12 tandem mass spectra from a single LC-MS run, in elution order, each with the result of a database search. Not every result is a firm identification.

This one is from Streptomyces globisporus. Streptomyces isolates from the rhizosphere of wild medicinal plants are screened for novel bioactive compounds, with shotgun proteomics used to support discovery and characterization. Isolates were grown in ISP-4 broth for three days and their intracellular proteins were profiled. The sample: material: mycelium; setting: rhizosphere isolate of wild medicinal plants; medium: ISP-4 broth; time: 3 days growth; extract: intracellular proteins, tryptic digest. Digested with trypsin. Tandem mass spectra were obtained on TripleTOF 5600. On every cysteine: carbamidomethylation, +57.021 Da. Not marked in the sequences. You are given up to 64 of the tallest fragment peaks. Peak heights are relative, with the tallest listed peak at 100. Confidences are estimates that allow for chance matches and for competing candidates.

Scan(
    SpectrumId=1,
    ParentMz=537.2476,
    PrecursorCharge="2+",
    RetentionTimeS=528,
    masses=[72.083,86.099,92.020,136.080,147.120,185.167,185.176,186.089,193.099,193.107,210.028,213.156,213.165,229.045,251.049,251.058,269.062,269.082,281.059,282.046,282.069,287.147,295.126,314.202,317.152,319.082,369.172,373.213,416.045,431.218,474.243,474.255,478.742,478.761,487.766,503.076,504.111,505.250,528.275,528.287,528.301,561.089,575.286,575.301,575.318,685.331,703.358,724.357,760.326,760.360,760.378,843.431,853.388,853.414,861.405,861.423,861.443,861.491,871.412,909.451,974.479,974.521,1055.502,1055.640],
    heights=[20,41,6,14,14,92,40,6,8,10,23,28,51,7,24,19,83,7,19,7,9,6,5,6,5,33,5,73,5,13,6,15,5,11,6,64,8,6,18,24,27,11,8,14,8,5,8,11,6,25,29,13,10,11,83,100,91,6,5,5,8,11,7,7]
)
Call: GYEDVHPEK
Assignment confidence: very likely
Elemental formula: C47H68N12O17; Theoretical neutral mass: 1072.4825 Da; Precursor error: -1.8 ppm; Bond coverage: 3 of 8
Annotation:
373.21,y3 +PEK
724.36,y6 +DVH
853.41,y7 +E
193.10,a2
72.08,imm V
Another precursor seems to contribute: VLTGQTTPEK [z=2] - y4 474.26, y5 575.30, y6 703.36, y9 974.52

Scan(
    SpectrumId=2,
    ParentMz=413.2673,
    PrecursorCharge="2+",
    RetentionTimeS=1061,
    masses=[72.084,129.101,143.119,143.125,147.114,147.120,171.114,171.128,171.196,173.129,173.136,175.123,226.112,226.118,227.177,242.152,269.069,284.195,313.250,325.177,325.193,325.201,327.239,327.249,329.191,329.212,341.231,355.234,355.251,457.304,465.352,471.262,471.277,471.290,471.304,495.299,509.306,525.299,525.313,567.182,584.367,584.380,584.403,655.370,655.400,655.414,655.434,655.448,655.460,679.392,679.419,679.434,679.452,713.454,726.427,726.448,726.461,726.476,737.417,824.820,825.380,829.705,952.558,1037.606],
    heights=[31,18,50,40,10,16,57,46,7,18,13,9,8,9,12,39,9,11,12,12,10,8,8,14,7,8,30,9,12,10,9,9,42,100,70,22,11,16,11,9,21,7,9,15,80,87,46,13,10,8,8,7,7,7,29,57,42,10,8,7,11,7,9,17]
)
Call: VAALPQVK
Assignment confidence: very likely
Elemental formula: C38H68N10O10; Theoretical neutral mass: 824.5120 Da; Precursor error: +9.7 ppm; Bond coverage: 5 of 7; Protein: Squalene monooxygenase-like protein (Q8GMG9); Protein positions: 125-132; Species: Streptomyces globisporus
Annotation:
147.11,y1 +K
471.29,y4 +PQV
584.38,y5 +L
655.41,y6 +A
726.45,y7 +A
171.11,b2 +VA
242.15,b3 +A
355.23,b4 +L
679.42,b7 +PQV
143.12,a2
327.24,a4

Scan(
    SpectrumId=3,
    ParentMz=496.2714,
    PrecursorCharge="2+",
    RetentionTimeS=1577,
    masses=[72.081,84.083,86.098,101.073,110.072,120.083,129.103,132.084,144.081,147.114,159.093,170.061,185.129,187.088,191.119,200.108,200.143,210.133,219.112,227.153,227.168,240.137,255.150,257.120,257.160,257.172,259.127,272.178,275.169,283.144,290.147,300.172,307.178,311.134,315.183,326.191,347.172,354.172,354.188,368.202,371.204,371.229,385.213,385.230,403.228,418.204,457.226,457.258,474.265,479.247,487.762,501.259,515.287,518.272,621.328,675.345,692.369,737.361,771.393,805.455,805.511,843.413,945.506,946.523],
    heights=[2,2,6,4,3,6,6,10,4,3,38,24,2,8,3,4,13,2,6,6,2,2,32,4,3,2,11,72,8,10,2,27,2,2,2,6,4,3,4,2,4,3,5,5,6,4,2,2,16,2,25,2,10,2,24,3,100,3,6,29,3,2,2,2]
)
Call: WLAFAQQK
Assignment confidence: near certain
Elemental formula: C48H70N12O11; Theoretical neutral mass: 990.5287 Da; Precursor error: -0.5 ppm; Bond coverage: 7 of 7; Protein: 5-methyltetrahydropteroyltriglutamate--homocysteine methyltransferase (metE, A0ABN8VG45); Protein positions: 357-364; Species: Streptomyces globisporus
Annotation:
147.11,y1 +K
275.17,y2 +Q
403.23,y3 +Q
474.27,y4 +A
621.33,y5 +F
692.37,y6 +A
805.46,y7 +L
300.17,b2 +WL
371.20,b3 +A
518.27,b4 +F
129.10,y1-H2O
257.16,y2-H2O
675.35,y6-NH3
272.18,a2
487.76,prec-NH3(2+)
185.13,internal LA
191.12,internal AF-CO
219.11,internal AF
290.15,internal AFA
347.17,internal FAQ
418.20,internal AFAQ
86.10,imm L/I
120.08,imm F
159.09,imm W

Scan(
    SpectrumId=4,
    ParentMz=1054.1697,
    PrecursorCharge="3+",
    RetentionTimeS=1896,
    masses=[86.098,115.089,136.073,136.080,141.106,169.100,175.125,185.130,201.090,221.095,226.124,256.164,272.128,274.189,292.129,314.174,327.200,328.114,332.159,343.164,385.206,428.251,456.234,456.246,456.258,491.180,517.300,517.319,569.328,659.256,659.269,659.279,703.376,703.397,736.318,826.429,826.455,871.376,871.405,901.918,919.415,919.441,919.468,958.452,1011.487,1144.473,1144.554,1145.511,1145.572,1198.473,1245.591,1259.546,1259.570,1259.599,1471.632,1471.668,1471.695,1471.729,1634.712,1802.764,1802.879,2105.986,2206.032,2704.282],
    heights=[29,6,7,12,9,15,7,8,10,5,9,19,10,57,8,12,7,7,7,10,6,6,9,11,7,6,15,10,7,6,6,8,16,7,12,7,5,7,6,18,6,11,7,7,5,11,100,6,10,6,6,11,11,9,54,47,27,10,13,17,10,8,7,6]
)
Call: AAIAELQEQGYALPAYPDDPQTDADKDVR
Assignment confidence: near certain
Elemental formula: C137H210N36O50; Theoretical neutral mass: 3159.4997 Da; Precursor error: -3.9 ppm; Bond coverage: 15 of 28; Protein: Isocitrate dehydrogenase [NADP] (SGL43_07311, A0ABM9H9B3); Protein positions: 95-123; Species: Streptomyces globisporus
Annotation:
274.19,y2 +VR
517.30,y4 +KD
703.38,y6 +AD
919.44,y8 +TD
1144.55,y10 +PQ
1259.60,y11 +D
1471.67,y13 +PD
1634.71,y14 +Y
901.92,y16(2+) +PA
958.45,y17(2+) +L
256.16,b3 +AAI
327.20,b4 +A
456.25,b5 +E
569.33,b6 +L
826.43,b8 +QE
1245.59,b12
428.25,a5
185.13,internal AI
292.13,internal GYA
328.11,internal PDD
332.16,internal PAY
385.21,internal AIAE
659.27,internal PAYPDD
86.10,imm L/I
136.07,imm Y

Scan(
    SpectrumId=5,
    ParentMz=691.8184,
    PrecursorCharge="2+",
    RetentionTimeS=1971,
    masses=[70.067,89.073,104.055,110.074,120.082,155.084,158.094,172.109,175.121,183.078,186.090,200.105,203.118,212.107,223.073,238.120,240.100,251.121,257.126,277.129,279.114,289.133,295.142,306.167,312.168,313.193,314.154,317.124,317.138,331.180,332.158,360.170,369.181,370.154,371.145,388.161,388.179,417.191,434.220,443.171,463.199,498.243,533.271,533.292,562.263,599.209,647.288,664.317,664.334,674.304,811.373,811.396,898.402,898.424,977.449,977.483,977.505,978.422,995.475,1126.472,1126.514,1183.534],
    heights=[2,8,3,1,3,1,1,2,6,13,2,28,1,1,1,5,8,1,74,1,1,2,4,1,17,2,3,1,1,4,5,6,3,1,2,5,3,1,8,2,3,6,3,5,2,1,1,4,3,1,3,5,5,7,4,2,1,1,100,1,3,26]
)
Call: AQGMPSFMVGAMR
Assignment confidence: near certain
Elemental formula: C58H95N17O16S3; Theoretical neutral mass: 1381.6305 Da; Precursor error: -6.0 ppm; Bond coverage: 9 of 12; Protein: Haloacetate dehalogenase (Q8GMG5); Protein positions: 166-178; Species: Streptomyces globisporus
Annotation:
175.12,y1 +R
434.22,y4 +GAM
533.29,y5 +V
664.33,y6 +M
811.40,y7 +F
898.42,y8 +S
995.48,y9 +P
498.24,y9(2+)
1126.51,y10 +M
1183.53,y11 +G
200.11,b2 +AQ
257.13,b3 +G
388.16,b4 +M
158.09,y1-NH3
289.13,y2-NH3
360.17,y3-NH3
417.19,y4-NH3
647.29,y6-NH3
977.48,y9-H2O
183.08,b2-NH3
240.10,b3-NH3
370.15,b4-H2O
371.15,b4-NH3
172.11,a2
251.12,internal FM-CO
279.11,internal FM
332.16,internal PSF
463.20,internal MPSF
70.07,imm P
104.06,imm M
120.08,imm F

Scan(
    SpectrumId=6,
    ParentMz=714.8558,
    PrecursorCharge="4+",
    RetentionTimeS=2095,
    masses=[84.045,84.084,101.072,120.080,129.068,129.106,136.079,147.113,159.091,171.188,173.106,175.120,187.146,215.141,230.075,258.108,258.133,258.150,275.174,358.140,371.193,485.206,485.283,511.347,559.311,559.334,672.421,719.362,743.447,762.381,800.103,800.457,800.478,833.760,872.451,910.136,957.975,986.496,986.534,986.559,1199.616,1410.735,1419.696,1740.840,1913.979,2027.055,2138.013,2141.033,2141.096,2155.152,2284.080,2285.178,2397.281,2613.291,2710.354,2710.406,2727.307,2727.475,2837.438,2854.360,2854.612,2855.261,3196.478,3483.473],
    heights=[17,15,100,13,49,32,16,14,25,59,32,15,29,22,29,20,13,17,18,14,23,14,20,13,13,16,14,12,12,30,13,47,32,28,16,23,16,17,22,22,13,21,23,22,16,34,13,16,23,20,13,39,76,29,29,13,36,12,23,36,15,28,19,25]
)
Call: GANDTLEQLEEARDKEAWGAINGLQK
Assignment confidence: very likely
Elemental formula: C121H194N36O44; Theoretical neutral mass: 2855.4050 Da; Precursor error: -3.8 ppm; Bond coverage: 12 of 25
Annotation:
147.11,y1 +K
275.17,y2 +Q
559.31,y5 +NGL
743.45,y7 +AI
800.46,y8 +G
986.53,y9 +W
957.98,y17(2+)
719.36,y19(3+) +QL
2285.18,y20 +E
762.38,y20(3+)
1199.62,y21(2+) +L
833.76,y22(3+) +T
910.14,y24(3+) +ND
129.07,b2 +GA
358.14,b4 +ND
2710.35,b25
258.15,y2-NH3
101.07,a2
371.19,internal LEQ
84.05,imm E-H2O
159.09,imm W

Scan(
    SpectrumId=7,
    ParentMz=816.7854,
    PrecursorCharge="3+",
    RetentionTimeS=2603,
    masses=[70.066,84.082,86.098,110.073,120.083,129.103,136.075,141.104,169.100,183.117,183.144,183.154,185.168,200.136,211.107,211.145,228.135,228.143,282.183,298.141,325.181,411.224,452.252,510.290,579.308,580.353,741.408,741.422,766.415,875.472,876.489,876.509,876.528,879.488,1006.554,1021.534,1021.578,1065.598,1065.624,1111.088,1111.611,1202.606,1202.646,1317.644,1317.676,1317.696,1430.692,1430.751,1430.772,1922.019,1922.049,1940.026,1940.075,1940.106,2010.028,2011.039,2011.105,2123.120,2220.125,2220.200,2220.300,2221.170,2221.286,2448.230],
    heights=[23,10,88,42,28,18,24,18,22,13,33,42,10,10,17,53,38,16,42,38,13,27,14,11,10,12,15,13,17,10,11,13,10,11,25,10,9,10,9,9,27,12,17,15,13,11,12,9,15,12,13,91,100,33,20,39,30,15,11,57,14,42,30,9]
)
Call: INPLAPAELVIDHSVIADKFGTK
Assignment confidence: near certain
Elemental formula: C112H182N28O33; Theoretical neutral mass: 2447.3424 Da; Precursor error: -3.3 ppm; Bond coverage: 12 of 22
Annotation:
452.25,y4
580.35,y5 +K
766.42,y7 +AD
879.49,y8 +I
1065.60,y10 +SV
1202.65,y11 +H
1317.68,y12 +D
1430.77,y13 +I
1940.03,y18
2011.11,y19 +A
228.14,b2 +IN
325.18,b3 +P
129.10,y1-H2O
1922.05,y18-H2O
211.11,b2-NH3
200.14,a2
282.18,internal PLA
298.14,internal PAE
411.22,internal PAEL
510.29,internal PAELV
70.07,imm P
84.08,imm K-NH3
86.10,imm L/I
110.07,imm H
120.08,imm F

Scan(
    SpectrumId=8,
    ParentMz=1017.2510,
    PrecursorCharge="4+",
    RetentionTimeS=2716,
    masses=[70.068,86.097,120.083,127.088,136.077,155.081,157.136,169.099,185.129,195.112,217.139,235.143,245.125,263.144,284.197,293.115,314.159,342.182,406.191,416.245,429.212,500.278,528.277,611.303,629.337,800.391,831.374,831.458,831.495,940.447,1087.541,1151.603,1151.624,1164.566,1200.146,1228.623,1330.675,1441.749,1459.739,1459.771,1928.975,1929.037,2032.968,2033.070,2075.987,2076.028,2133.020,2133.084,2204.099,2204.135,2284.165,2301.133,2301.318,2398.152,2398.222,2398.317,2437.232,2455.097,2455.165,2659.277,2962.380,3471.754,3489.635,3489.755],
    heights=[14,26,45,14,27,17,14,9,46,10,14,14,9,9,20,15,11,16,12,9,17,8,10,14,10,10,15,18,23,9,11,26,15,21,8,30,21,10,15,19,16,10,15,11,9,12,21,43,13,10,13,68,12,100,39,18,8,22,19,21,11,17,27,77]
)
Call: LAVYEPPFSVTSDGFGPPAGFGGQIDSLLAEDRRSDAVK
Assignment confidence: toss-up
Annotation:
831.50,y7
416.25,y7(2+)
1459.77,y13
1151.60,y22(2+)
1228.62,y24(2+) +GP
1330.68,y26(2+) +GF
185.13,b2 +LA
284.20,b3 +V
1441.75,y13-H2O
2284.17,y22-H2O
157.14,a2
342.18,internal PPF
429.21,internal PPFS
70.07,imm P
86.10,imm L/I
120.08,imm F
136.08,imm Y

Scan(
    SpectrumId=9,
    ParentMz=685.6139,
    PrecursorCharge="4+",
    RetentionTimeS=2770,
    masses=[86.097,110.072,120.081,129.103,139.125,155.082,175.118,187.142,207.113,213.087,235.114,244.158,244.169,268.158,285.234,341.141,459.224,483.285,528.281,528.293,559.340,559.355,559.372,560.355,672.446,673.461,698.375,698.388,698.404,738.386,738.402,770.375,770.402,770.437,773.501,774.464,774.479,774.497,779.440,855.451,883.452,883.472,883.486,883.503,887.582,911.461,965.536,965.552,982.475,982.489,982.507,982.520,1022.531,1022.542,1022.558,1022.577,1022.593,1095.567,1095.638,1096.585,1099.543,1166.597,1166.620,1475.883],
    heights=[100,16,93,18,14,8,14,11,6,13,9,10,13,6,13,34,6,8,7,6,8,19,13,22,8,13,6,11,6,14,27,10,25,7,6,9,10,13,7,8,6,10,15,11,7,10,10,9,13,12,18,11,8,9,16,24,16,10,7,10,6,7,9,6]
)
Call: KLGNELDLFSFPDQIGPGLAVFHPK
Assignment confidence: very likely
Elemental formula: C129H195N31O35; Theoretical neutral mass: 2738.4432 Da; Precursor error: -6.1 ppm; Bond coverage: 9 of 24; Protein: Threonine--tRNA ligase (thrS, A0ABN8V863); Protein positions: 262-286; Species: Streptomyces globisporus
Annotation:
244.17,y2 +PK
528.29,y4 +FH
698.40,y6 +AV
965.55,y9 +PGL
483.29,y9(2+)
1022.58,y10 +G
738.40,y14(2+)
855.45,y16(2+) +SF
770.40,b7
883.49,b8 +L
129.10,y1-H2O
86.10,imm L/I
110.07,imm H
120.08,imm F

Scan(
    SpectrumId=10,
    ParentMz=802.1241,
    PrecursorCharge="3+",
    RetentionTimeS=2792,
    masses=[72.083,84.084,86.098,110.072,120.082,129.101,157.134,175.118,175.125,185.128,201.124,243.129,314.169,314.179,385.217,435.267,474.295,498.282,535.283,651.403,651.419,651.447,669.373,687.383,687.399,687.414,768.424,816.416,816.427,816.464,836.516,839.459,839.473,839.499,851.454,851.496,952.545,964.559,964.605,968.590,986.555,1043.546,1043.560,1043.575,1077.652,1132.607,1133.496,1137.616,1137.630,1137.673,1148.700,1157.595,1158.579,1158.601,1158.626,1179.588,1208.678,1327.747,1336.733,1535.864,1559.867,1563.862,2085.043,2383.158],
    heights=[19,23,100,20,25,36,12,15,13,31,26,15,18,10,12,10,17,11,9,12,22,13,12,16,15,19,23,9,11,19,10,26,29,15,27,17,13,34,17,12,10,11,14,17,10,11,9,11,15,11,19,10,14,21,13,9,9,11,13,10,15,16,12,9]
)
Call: LALEAPLKQIAVNGGLEGGVVVEK
Assignment confidence: very likely
Elemental formula: C108H186N28O33; Theoretical neutral mass: 2403.3737 Da; Precursor error: -9.7 ppm; Bond coverage: 9 of 23; Protein: Chaperonin GroEL (groL, A0A423V5M7); Protein positions: 442-465; Species: Streptomyces globisporus
Annotation:
474.30,y4
687.40,y7 +GGV
986.56,y10 +GLE
1043.58,y11 +G
1157.60,y12 +N
1327.75,y14 +AV
185.13,b2 +LA
836.52,b8
1077.65,b10 +QI
1148.70,b11 +A
129.10,y1-H2O
1137.63,y23-NH3(2+)
157.13,a2
314.17,internal ALE
651.42,internal PLKQIA
72.08,imm V
86.10,imm L/I

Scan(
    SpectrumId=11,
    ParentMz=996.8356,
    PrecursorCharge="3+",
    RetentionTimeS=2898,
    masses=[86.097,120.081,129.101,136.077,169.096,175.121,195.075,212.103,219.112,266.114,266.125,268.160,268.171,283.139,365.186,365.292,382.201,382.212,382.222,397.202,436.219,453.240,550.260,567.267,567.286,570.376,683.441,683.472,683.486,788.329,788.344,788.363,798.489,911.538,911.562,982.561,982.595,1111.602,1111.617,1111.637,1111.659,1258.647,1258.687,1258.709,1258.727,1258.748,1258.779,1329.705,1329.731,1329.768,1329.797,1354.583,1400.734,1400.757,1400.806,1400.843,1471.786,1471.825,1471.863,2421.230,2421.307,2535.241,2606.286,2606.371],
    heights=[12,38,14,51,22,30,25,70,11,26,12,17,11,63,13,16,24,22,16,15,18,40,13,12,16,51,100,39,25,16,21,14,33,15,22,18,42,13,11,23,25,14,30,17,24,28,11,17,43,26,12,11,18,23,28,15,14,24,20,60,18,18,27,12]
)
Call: NPAVANPLGEEFDYAAAFEALDLPAVKR
Assignment confidence: near certain
Elemental formula: C136H206N34O42; Theoretical neutral mass: 2987.5029 Da; Precursor error: -6.0 ppm; Bond coverage: 15 of 27; Protein: Catalase-peroxidase (katG, A0ABM9H6E3); Protein positions: 65-92; Species: Streptomyces globisporus
Annotation:
175.12,y1 +R
570.38,y5
798.49,y7 +DL
911.56,y8 +L
982.60,y9 +A
1111.64,y10 +E
1258.71,y11 +F
1329.77,y12 +A
1400.81,y13 +A
1471.83,y14 +A
212.10,b2 +NP
283.14,b3 +A
382.21,b4 +V
453.24,b5 +A
567.29,b6 +N
195.08,b2-NH3
266.11,b3-NH3
365.19,b4-NH3
436.22,b5-NH3
550.26,b6-NH3
169.10,internal PA
219.11,internal AF
86.10,imm L/I
120.08,imm F
136.08,imm Y

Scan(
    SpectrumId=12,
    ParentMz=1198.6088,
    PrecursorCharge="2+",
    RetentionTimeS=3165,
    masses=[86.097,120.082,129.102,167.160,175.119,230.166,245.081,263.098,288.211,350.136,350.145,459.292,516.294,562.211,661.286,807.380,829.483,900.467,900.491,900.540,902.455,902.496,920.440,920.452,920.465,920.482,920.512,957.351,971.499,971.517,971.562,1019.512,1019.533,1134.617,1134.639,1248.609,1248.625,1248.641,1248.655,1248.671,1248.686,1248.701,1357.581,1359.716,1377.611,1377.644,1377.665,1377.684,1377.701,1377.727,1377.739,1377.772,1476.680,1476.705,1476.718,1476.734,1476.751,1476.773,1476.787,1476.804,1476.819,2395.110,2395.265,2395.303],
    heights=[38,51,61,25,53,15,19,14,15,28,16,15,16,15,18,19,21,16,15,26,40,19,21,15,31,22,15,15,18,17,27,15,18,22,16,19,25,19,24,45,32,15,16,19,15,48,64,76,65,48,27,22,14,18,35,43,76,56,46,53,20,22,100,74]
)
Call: VSFDETKLVENYAAALEEVLR
Assignment confidence: very likely
Elemental formula: C107H170N26O36; Theoretical neutral mass: 2395.2271 Da; Precursor error: -10.0 ppm; Bond coverage: 8 of 20; Protein: Large ribosomal subunit protein uL1 (rplA, A0A423V2J2); Protein positions: 177-197; Species: Streptomyces globisporus
Annotation:
175.12,y1 +R
829.48,y7
971.56,y9 +AA
1134.62,y10 +Y
1248.66,y11 +N
1377.70,y12 +E
1476.77,y13 +V
807.38,b7
920.47,b8 +L
1019.53,b9 +V
1359.72,y12-H2O
661.29,b6-H2O
902.46,b8-H2O
350.14,internal SFD
86.10,imm L/I
120.08,imm F